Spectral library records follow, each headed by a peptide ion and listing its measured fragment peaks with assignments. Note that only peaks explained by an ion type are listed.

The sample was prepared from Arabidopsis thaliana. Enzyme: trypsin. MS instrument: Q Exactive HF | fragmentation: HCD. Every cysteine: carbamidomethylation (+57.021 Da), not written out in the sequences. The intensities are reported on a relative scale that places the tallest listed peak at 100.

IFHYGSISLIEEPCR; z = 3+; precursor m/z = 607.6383
102.056	3	imm E
110.071	6	imm H
120.081	13	imm F
136.075	7	imm Y
173.128	5	int SI-CO
175.119	17	y1+
199.180	9	int LI-CO
201.123	5	int SI
215.139	7	int IE-CO
216.605	13	y3++
227.174	2	int LI
233.164	2	a2+
243.134	9	int IE
335.148	3	y2+
398.217	10	b3+
415.175	11	y3-NH3+
432.204	66	y3+
444.224	7	b8-H2O++
453.230	6	b8++
509.772	1	b9++
543.234	6	y4-H2O+
561.244	37	y4+
618.303	3	b5+
672.281	11	y5-H2O+
687.327	7	b6-H2O+
690.287	100	y5+
705.333	9	b6+
790.420	2	a7+
800.407	8	b7-H2O+
803.372	36	y6+
818.422	11	b7+
887.441	32	b8-H2O+
905.452	24	b8+
916.445	6	y7+
1000.529	23	b9-H2O+
1003.478	3	y8+
1018.533	14	b9+
1131.629	2	b10+
Probability: 99%

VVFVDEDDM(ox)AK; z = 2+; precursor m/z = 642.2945
120.081	52	imm F
129.103	3	y1-H2O+
147.113	2	y1+
171.149	100	a2+
199.144	78	b2+
218.149	1	y2+
219.149	55	int VF-CO
247.144	21	int VF
346.212	32	b3+
362.173	5	int FVD
365.186	10	y3+
416.212	2	y4-CH4SO+
480.213	8	y4+
531.240	2	y5-CH4SO+
543.229	3	y9++
595.240	8	y5+
660.286	3	y6-CH4SO+
724.282	17	y6+
775.309	23	y7-CH4SO+
839.308	79	y7+
874.378	13	y8-CH4SO+
938.379	32	y8+
1021.449	31	y9-CH4SO+
1067.445	2	y9-H2O+
1085.447	62	y9+
Probability: 99%

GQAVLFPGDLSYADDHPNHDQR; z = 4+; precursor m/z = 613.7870
110.071	22	imm H
120.081	74	imm F
136.076	33	imm Y
143.118	18	int AV-CO
155.081	5	int PG
159.076	4	int AD-CO
169.061	31	b2-NH3+
171.113	17	int AV
175.119	10	y1+
186.088	60	b2+
187.072	5	int AD
201.123	7	int LS
213.159	9	int VL
223.109	6	int SY-CO
251.102	5	int SY
253.092	7	int DH
257.123	50	b3+
270.107	34	int PGD
284.196	26	int AVL
303.177	100	y2+
328.199	5	a4+
356.196	9	b4+
383.194	8	int PGDL
383.686	5	y6++
417.177	7	int FPGD
452.211	7	y7++
469.278	9	b5+
602.751	10	y10++
616.346	5	b6+
684.291	28	y11++
727.801	36	y12++
766.360	43	y6+
775.351	5	y13-H2O++
784.347	6	y13++
870.374	7	y15++
903.419	9	y7+
918.892	42	y16++
Probability: 99%